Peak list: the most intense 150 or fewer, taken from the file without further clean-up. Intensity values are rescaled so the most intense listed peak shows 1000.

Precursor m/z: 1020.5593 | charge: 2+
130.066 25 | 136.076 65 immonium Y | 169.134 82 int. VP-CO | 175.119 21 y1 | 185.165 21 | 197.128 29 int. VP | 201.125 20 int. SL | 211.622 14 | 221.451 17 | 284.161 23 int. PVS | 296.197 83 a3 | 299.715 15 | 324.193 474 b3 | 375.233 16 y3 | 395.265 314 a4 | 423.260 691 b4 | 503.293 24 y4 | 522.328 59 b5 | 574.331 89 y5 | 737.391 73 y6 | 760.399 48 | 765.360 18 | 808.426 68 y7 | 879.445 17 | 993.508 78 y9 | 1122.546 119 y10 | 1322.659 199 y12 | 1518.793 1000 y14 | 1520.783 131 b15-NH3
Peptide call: (pyro)-QVIVVPVSLENAAYAQTVR - 0.99
Modifications: cyclisation to pyroglutamate on the N-terminus
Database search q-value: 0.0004
Protein: threonine--tRNA ligase (Tb05.28F8.150, Q57W54)
Taxon: Trypanosoma brucei

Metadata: organism=Trypanosoma brucei. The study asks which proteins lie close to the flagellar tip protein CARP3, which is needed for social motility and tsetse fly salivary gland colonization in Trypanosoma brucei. Sample conditions: material: cells; time: bloodstream form. The proteins had been digested by trypsin. Tandem mass spectra were obtained on Q Exactive. Where isotope peaks gave a fragment's charge, it was converted to its singly charged m/z.